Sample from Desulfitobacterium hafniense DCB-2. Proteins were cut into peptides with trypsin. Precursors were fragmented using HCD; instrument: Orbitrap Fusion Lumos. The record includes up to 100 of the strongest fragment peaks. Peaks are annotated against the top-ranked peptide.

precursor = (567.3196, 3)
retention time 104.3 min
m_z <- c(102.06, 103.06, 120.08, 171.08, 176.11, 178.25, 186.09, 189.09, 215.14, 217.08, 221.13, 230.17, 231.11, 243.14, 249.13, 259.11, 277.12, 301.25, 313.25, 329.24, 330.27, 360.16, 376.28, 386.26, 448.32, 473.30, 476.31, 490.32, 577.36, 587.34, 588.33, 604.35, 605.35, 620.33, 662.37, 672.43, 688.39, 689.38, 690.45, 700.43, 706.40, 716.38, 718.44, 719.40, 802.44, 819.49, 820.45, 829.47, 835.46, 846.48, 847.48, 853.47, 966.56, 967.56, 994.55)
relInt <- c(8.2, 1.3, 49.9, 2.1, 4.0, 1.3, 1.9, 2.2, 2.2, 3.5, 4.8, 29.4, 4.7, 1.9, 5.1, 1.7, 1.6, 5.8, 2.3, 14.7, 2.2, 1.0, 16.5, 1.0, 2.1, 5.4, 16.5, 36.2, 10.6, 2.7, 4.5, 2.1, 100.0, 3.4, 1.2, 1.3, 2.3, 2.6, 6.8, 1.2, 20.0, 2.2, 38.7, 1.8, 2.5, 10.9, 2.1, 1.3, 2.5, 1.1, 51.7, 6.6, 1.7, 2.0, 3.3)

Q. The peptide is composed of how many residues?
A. It contains 10 residues.

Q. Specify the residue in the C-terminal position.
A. Residue: lysine (K).

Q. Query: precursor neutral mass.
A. 1698.937 Da; that is (m/z − 1.00728) times 3.

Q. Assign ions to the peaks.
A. y1 +K(tmt) at 376.28 | y2 +N at 490.32 | y4 +TD at 706.40 | y5 +F at 853.47 | b1 +(tmt)-V at 329.24 | b2 +F at 476.31 | b3 +E at 605.35 | b4 +L at 718.44 | b5 +E at 847.48 | b6 +F at 994.55 | y2-NH3 at 473.30 | y3-NH3 at 588.33 | y4-H2O at 688.39 | y4-NH3 at 689.38 | y5-H2O at 835.46 | b3-H2O at 587.34 | b4-H2O at 700.43 | b5-H2O at 829.47 | a1 at 301.25 | a2 at 448.32 | a3 at 577.36 | a4 at 690.45 | a5 at 819.49 | a6 at 966.56 | int(TD-CO) at 189.09 | int(EL-CO) at 215.14 | int(TD) at 217.08 | int(FT-CO) at 221.13 | int(FT-H2O) at 231.11 | int(EL) at 243.14 | int(FT) at 249.13 | int(FE-H2O) at 259.11 | int(FE) at 277.12 | immonium E at 102.06 | immonium F at 120.08 | intact tag at 230.17 | a6 M+1 at 967.56

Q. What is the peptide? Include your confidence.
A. (tmt)-VFELEFTDNK(tmt) (0.99)

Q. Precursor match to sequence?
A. Error in ppm: +8.0 (calculated m/z 567.3151).

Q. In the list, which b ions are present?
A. b1, b2, b3, b4, b5 and b6.

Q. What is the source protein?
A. DUF4317 family protein (Dhaf_2494, B8FUA8), residues 72 to 81.